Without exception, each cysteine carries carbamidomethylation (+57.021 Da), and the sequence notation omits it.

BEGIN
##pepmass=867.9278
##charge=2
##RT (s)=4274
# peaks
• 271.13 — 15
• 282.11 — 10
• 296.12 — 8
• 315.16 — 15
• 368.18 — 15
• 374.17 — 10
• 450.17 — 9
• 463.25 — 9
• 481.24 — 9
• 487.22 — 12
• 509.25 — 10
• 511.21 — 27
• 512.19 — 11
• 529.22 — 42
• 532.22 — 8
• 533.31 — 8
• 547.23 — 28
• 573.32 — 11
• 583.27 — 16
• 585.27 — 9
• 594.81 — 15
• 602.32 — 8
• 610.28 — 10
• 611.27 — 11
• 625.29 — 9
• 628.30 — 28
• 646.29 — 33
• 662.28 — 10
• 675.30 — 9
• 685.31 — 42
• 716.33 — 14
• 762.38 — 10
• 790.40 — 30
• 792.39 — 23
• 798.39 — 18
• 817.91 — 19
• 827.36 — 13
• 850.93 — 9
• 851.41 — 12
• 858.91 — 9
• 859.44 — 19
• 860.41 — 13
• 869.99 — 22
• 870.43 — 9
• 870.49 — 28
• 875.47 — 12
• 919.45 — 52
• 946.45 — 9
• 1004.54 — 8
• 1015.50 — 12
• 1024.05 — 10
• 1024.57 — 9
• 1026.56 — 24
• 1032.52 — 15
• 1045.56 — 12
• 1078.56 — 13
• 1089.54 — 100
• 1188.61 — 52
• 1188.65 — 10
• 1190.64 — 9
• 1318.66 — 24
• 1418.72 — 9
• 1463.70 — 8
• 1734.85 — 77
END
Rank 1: unknown
Precursor neutral mass: 1733.841 Da

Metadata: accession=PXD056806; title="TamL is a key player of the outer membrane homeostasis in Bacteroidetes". Species: Flavobacterium johnsoniae. Conditions of this sample: medium: CYE medium. The digest was prepared with trypsin. Mass spectrometer: timsTOF Pro.